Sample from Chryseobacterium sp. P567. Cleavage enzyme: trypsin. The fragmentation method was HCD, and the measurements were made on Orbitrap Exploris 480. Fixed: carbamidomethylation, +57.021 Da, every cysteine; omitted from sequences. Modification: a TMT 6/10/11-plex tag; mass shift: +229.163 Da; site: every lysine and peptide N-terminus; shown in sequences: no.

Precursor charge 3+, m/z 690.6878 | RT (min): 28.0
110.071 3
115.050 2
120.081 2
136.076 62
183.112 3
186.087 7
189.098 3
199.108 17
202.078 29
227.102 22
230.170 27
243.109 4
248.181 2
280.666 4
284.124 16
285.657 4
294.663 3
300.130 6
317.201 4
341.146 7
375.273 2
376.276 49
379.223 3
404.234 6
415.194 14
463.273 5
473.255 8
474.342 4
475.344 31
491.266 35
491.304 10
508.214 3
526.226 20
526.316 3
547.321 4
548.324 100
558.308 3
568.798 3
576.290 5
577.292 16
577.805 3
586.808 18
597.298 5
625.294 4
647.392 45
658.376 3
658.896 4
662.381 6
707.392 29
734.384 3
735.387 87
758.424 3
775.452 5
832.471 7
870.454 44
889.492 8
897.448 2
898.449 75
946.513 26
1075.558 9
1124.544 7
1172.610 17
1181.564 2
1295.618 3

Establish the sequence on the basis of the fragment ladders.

The precursor has m/z 690.6878 and charge 3+, which gives a neutral mass of 2069.042 Da.

Series: y; read from: C-terminus; start: water plus a proton (19.018):
y1 376.276: +357.258 = K(+229.16)
y2 491.304: +115.028 = D
y3 548.324: +57.020 = G
y4 647.392: +99.068 = V
y5 775.452: +128.060 = Q
y6 832.471: +57.019 = G
y7 889.492: +57.021 = G
y8 946.513: +57.021 = G
y9 1075.558: +129.045 = E
y10 1172.610: +97.052 = P
What remains between the final y ion and the whole peptide (MH+)? 897.44 = a gap that this step does not resolve

The b series is read from the N-terminus and starts from a proton (1.007):
b1 317.201: +316.194 = S with the terminal +229.16
b2 404.234: +87.033 = S
b3 491.266: +87.032 = S
b5 735.387: +244.121 = a gap consistent with F + P, or L/I + M
b6 898.449: +163.062 = Y
b8 1124.544: +226.095 = a gap consistent with E + P
b9 1181.564: +57.020 = G
b? 1295.618: +114.054 = possibly N, or G + G

These steps get as far as SSS{244.121}YPEGGGQVGDK, leaving the gaps open.

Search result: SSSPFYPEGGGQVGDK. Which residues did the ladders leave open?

The gap of 244.121 is PF, calculated 244.121.
The whole peptide comes to 2069.047 Da, against 2069.042 measured.

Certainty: 99%
What each peak is:
GG internal	115.05
imm(F)	120.08
imm(Y)	136.08
GQ internal	186.09
PE-CO internal	199.11
PE internal	227.10
tag ion	230.17
GGQ internal	243.11
PEG internal	284.12
GGGQ internal	300.13
b(1)	317.20
PEGG internal	341.15
y(1)	376.28
y(5)-H2O++	379.22
b(2)	404.23
a(3)	463.27
b(3)-H2O	473.26
b(3)	491.27
y(2)	491.30
PEGGGQ internal	526.23
y(3)	548.32
y(10)-H2O++	577.81
y(10)++	586.81
y(4)	647.39
a(5)	707.39
b(5)	735.39
y(5)-NH3	758.42
y(5)	775.45
y(6)	832.47
a(6)	870.45
y(7)	889.49
b(6)	898.45
y(8)	946.51
y(9)	1075.56
b(8)	1124.54
y(10)	1172.61
b(9)	1181.56
b(11)	1295.62